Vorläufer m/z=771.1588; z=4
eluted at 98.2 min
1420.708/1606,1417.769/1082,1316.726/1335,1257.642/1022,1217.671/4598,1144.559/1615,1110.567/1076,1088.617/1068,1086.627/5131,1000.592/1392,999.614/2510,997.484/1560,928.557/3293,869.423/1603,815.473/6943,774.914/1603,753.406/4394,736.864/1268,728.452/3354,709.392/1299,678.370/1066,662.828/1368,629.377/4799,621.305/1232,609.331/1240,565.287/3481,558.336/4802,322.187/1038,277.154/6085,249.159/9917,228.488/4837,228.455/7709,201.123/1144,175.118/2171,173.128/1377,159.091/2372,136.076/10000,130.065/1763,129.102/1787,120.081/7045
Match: IYFPIRDSWNAGIMTVMSALSVAPSKAR, 99%
Error: +3.9 ppm
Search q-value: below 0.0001
Taxon: Homo sapiens
Order not fixed by the main ion series: I1-Y2, F3-G12, P24-A27
Identified fragments:
1420.708/1606 b12,1417.769/1082 y14,1316.726/1335 y13,1257.642/1022 n/a,1217.671/4598 y12,1144.559/1615 n/a,1110.567/1076 n/a,1088.617/1068 n/a,1086.627/5131 y11,1000.592/1392 n/a,999.614/2510 y10,997.484/1560 n/a,928.557/3293 y9,869.423/1603 n/a,815.473/6943 y8,774.914/1603 y15^2,753.406/4394 n/a,736.864/1268 n/a,728.452/3354 y7,709.392/1299 y14^2,678.370/1066 n/a,662.828/1368 n/a,629.377/4799 y6,621.305/1232 n/a,609.331/1240 y12^2,565.287/3481 n/a,558.336/4802 y5,322.187/1038 n/a,277.154/6085 b2,249.159/9917 a2,228.488/4837 n/a,228.455/7709 n/a,201.123/1144 int TV,175.118/2171 y1,173.128/1377 int TV-28,159.091/2372 imm W,136.076/10000 imm Y,130.065/1763 n/a,129.102/1787 n/a,120.081/7045 imm F

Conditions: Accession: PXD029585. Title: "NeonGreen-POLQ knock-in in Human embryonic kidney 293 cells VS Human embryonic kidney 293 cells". The material is from Homo sapiens. Experimental condition: strain: HEK-293T; material: nuclear extract; extract: mNeonGreen-Trap immunoprecipitation. Proteolytic enzyme: trypsin. Mass spectrometer Orbitrap Exploris 480, fragmentation HCD.